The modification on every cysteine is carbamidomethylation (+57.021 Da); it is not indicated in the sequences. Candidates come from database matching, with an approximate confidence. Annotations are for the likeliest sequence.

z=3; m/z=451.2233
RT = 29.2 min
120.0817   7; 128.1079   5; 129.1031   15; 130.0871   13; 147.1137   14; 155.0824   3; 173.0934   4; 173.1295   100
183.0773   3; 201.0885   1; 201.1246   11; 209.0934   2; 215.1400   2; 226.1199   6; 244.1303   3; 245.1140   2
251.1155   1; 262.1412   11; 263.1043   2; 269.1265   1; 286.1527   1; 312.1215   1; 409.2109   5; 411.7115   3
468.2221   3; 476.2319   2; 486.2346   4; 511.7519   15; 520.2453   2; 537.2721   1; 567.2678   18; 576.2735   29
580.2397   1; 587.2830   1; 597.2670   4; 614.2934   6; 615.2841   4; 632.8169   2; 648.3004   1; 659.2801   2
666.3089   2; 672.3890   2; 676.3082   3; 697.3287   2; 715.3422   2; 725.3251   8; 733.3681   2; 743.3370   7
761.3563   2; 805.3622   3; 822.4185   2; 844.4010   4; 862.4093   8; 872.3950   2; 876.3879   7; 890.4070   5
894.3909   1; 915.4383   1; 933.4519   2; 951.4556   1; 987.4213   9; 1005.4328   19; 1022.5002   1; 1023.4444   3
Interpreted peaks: 147.11 [y1 +K]; 262.14 [y2 +D]; 409.21 [y3 +F]; 537.27 [y4 +Q]; 666.31 [y5 +E]; 822.42 [y6 +R]; 411.71 [y6 2+]; 951.46 [y7 +E]; 476.23 [y7 2+]; 1022.50 [y8 +A]; 511.75 [y8 2+]; 576.27 [y9 2+ +E]; 632.82 [y10 2+ +L]; 201.12 [b2 +SL]; 129.10 [y1-H2O]; 130.09 [y1-NH3]; 244.13 [y2-H2O]; 245.11 [y2-NH3]; 520.25 [y4-NH3]; 648.30 [y5-H2O]; 933.45 [y7-H2O]; 567.27 [y9-H2O 2+]; 173.13 [a2]; 173.09 [internal EA-CO]; 183.08 [internal EA-H2O]; 201.09 [internal EA]; 263.10 [internal FD]; 286.15 [internal ER]; 486.23 [internal EAER]; 120.08 [Imm-F]
What it could be: {"SLEAEREQFDK": "99%"}
Mods: none | Chemical formula: C57H90N16O22 | Mass error: +4.8 ppm | Share of listed intensity explained: 67% | Cleavages seen: 10 of 10 | Protein match: Huntingtin-interacting protein 1-related protein (HIP1R, O75146) | Position in protein: 19-29 | Observed mass: 1350.648 Da

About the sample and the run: The sample under study is from Homo sapiens. MS2 fragmentation method: HCD.